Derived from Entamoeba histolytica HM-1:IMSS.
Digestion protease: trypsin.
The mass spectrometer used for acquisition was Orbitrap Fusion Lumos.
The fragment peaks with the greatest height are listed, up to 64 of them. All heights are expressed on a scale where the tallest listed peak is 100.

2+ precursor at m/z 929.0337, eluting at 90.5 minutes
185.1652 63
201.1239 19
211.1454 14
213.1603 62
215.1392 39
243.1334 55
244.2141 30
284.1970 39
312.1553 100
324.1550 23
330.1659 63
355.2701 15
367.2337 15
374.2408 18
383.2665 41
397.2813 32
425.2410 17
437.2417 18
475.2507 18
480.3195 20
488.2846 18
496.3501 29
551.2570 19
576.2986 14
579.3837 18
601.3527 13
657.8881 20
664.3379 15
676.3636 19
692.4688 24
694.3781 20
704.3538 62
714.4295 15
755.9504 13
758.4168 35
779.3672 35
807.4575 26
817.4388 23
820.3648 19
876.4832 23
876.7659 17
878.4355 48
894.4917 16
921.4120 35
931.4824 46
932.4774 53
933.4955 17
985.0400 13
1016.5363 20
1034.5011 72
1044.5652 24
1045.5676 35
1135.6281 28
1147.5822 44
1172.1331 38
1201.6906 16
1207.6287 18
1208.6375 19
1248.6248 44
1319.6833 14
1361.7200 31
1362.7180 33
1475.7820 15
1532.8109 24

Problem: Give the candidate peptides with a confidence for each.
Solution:
* IVIGLLTLLTDETNDVK | very high

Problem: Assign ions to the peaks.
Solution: [(185.1652, "a2+"), (213.1603, "b2+"), (284.1970, "internal-IGL"), (312.1553, "internal-LTD-H2O"), (330.1659, "internal-LTD"), (355.2701, "a4+"), (383.2665, "b4+"), (397.2813, "internal-IGLL"), (475.2507, "y4+"), (496.3501, "b5+"), (576.2986, "y5+"), (692.4688, "b7-H2O+"), (820.3648, "y7+"), (921.4120, "y8+"), (1034.5011, "y9+"), (1147.5822, "y10+"), (1248.6248, "y11+"), (1361.7200, "y12+"), (1362.7180, "y12+ isotope")]

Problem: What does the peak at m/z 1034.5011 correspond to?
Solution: You are looking at y9+ at m/z 1034.5011, which corresponds to the last 9 residues (LTDETNDVK), charge 1+.

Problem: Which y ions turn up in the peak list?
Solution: y4, y5, y7, y8, y9, y10, y11 and y12.

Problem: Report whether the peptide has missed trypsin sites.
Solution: Missed sites: 0.

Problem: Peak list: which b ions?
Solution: b2, b4 and b5.